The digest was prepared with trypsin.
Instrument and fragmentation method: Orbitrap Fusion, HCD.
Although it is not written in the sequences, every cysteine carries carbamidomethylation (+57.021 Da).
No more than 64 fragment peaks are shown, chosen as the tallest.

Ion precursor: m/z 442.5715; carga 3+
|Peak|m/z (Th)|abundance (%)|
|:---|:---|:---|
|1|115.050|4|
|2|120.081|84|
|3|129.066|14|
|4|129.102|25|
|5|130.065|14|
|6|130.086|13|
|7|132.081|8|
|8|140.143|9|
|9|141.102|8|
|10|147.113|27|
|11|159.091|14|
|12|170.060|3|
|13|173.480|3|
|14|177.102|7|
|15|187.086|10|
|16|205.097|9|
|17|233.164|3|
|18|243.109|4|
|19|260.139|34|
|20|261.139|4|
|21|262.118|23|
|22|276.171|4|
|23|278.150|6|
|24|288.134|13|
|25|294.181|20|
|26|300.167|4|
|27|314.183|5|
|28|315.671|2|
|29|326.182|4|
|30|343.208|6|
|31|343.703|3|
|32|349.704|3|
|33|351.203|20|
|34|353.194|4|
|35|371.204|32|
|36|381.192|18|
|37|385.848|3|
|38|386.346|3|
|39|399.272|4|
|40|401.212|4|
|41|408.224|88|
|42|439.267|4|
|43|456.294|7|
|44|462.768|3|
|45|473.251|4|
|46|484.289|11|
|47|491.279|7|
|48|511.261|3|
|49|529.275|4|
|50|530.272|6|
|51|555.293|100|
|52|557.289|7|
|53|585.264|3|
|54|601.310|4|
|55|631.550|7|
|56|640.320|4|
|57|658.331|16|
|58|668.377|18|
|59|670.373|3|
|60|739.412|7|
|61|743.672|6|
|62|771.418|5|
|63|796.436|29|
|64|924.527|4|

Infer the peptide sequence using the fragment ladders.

The precursor has m/z 442.5715 and charge 3+, which gives a neutral mass of 1324.693 Da.

y series, C-terminal end first, starting from the mass of water plus a proton (19.018):
y1 147.113: +128.095 = K
y2 294.181: +147.068 = F
y3 351.203: +57.022 = G
y4 408.224: +57.021 = G
y5 555.293: +147.069 = F
y6 668.377: +113.084 = L/I
y7 739.412: +71.035 = A
y8 796.436: +57.024 = G
From the end of the y ladder to the whole peptide (MH+): 529.26 = residues left unassigned

Take a proton (1.007) as the start and read the b series from the N-terminus:
b2 288.134: +287.127 = a gap, perhaps M + R, or T + W
b ion 530.272: +242.138 = a gap, perhaps E + L/I, or K + N
b ion 658.331: +128.059 = a gap, perhaps Q, or A + G
b ion 771.418: +113.087 = L/I

That gives [gap 287.127][gap 242.138]GALFGGFK; these steps do not settle the rest. Leu and Ile weigh the same, so both are written L.

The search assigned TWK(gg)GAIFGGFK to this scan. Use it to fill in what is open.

287.127 Da is TW, whose residues add up to 287.127.
242.138 Da is K(gg), whose residues add up to 242.138.
The whole peptide comes to 1324.693 Da, against 1324.693 measured.

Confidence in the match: 0.99
Annotation:
147.113	y(1) +K
294.181	y(2) +F
351.203	y(3) +G
408.224	y(4) +G
555.293	y(5) +F
278.150	y(5)^2
668.377	y(6) +I
739.412	y(7) +A
796.436	y(8) +G
288.134	b(2) +TW
530.272	b(3) +K(gg)
658.331	b(5) +GA
771.418	b(6) +I
129.102	y(1)-18
130.086	y(1)-17
276.171	y(2)-18
326.182	y(6)-17^2
640.320	b(5)-18
260.139	a(2)
115.050	internal GG
129.066	internal GA
177.102	internal FG-28
205.097	internal FG
262.118	internal FGG
300.167	internal K(gg)G
371.204	internal K(gg)GA
484.289	internal K(gg)GAI
120.081	immonium F
159.091	immonium W